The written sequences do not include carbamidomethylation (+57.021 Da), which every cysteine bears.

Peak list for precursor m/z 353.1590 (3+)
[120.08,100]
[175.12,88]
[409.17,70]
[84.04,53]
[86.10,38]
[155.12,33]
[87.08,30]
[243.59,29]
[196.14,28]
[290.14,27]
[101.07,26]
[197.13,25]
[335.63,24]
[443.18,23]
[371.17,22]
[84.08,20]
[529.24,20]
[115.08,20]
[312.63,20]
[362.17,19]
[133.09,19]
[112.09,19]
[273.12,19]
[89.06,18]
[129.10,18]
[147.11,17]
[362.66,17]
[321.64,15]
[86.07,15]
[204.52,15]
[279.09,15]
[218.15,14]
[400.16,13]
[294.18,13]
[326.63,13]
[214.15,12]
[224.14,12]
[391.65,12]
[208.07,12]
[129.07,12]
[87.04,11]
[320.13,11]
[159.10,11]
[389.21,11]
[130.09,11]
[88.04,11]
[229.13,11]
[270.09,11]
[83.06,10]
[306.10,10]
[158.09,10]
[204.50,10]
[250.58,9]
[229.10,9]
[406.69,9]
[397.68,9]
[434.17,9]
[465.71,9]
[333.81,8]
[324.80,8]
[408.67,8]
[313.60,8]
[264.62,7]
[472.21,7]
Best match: unidentified

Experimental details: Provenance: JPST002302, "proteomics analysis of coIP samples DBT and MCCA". The sample comes from Mus musculus. Experimental condition: treatment: anti-DBT antibody pull-down. Proteins were cut into peptides with trypsin. Instrument: Q Exactive, HCD.